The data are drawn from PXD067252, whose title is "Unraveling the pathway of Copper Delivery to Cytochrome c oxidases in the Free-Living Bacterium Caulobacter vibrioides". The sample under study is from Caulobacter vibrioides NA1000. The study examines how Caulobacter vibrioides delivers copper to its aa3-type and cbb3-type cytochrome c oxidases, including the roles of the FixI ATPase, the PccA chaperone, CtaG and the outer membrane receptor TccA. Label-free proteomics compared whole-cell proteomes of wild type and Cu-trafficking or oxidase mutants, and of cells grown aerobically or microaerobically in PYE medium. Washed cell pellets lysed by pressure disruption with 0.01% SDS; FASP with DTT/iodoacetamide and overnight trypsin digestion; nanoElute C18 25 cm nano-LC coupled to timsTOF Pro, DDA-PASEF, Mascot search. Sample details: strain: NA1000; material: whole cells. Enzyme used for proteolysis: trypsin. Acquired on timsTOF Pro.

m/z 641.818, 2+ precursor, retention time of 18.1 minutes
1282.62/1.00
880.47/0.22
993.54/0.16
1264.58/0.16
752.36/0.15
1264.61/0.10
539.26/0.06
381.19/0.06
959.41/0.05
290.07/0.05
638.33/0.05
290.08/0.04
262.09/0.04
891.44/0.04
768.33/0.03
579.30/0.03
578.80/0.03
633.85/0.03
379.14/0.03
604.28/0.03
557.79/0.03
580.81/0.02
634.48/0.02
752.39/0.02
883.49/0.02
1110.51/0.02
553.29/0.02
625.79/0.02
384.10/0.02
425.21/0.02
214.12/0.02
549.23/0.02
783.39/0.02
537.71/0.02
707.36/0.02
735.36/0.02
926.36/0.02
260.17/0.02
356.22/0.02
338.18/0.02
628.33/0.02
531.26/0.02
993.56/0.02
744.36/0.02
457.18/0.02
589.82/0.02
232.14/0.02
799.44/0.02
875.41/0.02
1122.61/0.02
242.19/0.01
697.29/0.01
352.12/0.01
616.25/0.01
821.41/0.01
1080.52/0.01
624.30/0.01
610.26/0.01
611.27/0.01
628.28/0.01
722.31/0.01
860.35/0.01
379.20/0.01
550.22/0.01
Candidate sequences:
1. C[Carbamidomethyl]EIKNVNSYR (very high)
Mods: carbamidomethylation on C1 | Chemical formula: C53H87N17O18S | Backbone bonds with an ion: 8 of 9 | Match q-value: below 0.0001 | Organism: Caulobacter vibrioides | Neutral mass: 1281.621 Da | Order taken from the database: Y9-R10
Marked peaks: 262.09 [a2], 290.08 [b2], 338.18 [y2], 425.21 [y3], 531.26 [b4], 539.26 [y4], 553.29 [y9-17(2+)], 628.28 [b5-17], 638.33 [y5], 744.36 [b6], 752.36 [y6], 880.47 [y7], 993.54 [y8], 1122.61 [y9], 1282.62 [precursor]